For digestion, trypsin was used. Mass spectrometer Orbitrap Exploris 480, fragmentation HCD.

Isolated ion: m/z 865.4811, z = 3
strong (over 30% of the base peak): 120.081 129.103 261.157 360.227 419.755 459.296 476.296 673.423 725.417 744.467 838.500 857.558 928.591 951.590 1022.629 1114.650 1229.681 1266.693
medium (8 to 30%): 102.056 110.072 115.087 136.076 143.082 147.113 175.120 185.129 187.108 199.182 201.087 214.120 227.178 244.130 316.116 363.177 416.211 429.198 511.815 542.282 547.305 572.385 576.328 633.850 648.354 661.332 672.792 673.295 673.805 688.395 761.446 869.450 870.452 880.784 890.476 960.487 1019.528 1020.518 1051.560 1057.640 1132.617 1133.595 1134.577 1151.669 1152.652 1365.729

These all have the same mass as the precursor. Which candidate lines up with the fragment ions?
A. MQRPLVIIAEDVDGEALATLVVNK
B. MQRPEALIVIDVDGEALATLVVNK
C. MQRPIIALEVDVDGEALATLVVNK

A
b and y ion matches: 25 for A, 19 for B and 19 for C.

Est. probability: 99%
Fragment matches: {"147.113": "y1", "261.157": "y2", "360.227": "y3", "459.296": "y4", "572.385": "y5", "673.423": "y6", "744.467": "y7", "857.558": "y8", "928.591": "y9", "1057.640": "y10", "1114.650": "y11", "1229.681": "y12", "416.211": "b3", "725.417": "b6", "838.500": "b7", "419.755": "b7 2+", "951.590": "b8", "476.296": "b8 2+", "1022.629": "b9", "511.815": "b9 2+", "1151.669": "b10", "576.328": "b10 2+", "1266.693": "b11", "633.850": "b11 2+", "869.450": "b16 2+", "129.103": "y1-H2O", "244.130": "y2-NH3", "870.452": "y17-NH3 2+", "185.129": "int IA", "199.182": "int II-CO", "201.087": "int AE", "214.120": "int VN", "227.178": "int II", "316.116": "int AED", "429.198": "int IAED", "102.056": "immonium E"}
Apparently also in the isolation window: ANTDDMREAASLSVIEELTALGMR/3 at m/z 865.10, with y1 175.120, y5 547.305, y6 648.354, y8 890.476, y9 1019.528